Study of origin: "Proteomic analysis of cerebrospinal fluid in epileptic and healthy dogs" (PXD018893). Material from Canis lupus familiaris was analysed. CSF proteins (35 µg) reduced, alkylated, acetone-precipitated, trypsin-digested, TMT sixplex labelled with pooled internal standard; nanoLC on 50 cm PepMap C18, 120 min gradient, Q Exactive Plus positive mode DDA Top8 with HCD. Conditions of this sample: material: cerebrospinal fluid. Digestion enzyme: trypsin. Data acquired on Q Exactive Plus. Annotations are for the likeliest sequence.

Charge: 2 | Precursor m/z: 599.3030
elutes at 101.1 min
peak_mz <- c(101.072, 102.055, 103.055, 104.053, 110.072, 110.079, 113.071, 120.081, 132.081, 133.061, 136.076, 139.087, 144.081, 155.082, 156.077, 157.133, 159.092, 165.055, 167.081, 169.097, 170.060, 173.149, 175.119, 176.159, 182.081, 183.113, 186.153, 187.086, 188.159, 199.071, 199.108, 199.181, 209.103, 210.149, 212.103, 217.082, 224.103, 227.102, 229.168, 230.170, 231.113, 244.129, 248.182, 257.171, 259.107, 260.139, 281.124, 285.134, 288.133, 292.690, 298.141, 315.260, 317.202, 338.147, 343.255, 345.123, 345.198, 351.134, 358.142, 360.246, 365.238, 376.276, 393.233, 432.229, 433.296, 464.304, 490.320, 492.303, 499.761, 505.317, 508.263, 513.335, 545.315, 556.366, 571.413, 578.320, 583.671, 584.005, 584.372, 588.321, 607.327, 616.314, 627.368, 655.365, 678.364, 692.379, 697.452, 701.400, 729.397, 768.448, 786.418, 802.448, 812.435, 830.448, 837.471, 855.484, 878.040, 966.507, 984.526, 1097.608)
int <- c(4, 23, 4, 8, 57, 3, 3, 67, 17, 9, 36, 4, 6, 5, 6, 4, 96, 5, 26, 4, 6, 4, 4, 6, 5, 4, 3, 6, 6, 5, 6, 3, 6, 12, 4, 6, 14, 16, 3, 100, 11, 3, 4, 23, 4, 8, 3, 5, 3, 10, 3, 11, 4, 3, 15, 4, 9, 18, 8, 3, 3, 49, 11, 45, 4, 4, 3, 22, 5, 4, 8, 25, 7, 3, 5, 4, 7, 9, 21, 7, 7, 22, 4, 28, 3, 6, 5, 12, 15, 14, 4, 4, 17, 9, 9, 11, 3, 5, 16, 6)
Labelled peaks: imm. Y = 136.076, imm. W = 159.092, y1 = 182.081, cleaved tag = 230.170, b1 = 317.202, b2 = 432.229, a4 = 588.321, b4 = 616.314, a5 = 701.400, b5 = 729.397, a6 = 802.448, b6-H2O = 812.435, b6 = 830.448
Likeliest peptide: (+229.16)-SDPSLTWY
Confidence in the match: 70%
Close rivals: none of these (30%)
Observed mass: 1196.591 Da